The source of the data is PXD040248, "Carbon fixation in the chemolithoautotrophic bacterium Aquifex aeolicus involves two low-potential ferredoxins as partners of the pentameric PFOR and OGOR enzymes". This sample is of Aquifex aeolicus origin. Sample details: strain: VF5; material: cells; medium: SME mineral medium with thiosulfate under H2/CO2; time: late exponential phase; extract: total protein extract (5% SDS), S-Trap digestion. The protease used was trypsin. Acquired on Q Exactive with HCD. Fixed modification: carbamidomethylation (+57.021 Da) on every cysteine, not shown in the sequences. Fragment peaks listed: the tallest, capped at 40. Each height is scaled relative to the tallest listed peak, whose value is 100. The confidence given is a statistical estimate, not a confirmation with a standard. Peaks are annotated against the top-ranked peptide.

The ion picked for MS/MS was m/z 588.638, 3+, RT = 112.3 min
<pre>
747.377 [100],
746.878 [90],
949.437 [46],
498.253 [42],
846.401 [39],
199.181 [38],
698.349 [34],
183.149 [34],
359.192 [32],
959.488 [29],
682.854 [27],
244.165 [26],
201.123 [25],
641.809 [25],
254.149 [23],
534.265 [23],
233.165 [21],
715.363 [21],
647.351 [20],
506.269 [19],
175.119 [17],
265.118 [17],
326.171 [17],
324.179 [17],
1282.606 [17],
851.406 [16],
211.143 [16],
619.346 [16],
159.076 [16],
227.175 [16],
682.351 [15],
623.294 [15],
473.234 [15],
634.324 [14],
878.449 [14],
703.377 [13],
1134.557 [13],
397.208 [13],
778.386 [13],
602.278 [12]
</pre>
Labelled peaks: y3+ +PDK (359.19); y4+ +N (473.23); y5+ +E (602.28); y6+ +I (715.36); y7+ +M (846.40); y8+ +L (959.49); y11+ +DAH (1282.61); y11++ (641.81); y12++ +I (698.35); y13++ +P (746.88); y13+++ (498.25); b2+ +AS (159.08); b3-H2O+ (254.15); a3+ (244.17); PID internal (326.17); PIDA internal (397.21); PIDAH internal (534.27); PIDAHL internal (647.35); y13++ 13C (747.38)
Putative peptide: ASLPIDAHLMIENPDK - 0.99
PTMs: none
Formula: C77H126N20O25S
Calculated mass: 1762.8924 Da
Explained intensity: 58%
Backbone bonds with an ion: 10 of 15
From protein: Ribulose-phosphate 3-epimerase (rpe, O67098)
Location: 58-73
Organism: Aquifex aeolicus
Residues whose order the peaks leave open: A1-S2, D6-H8, P14-K16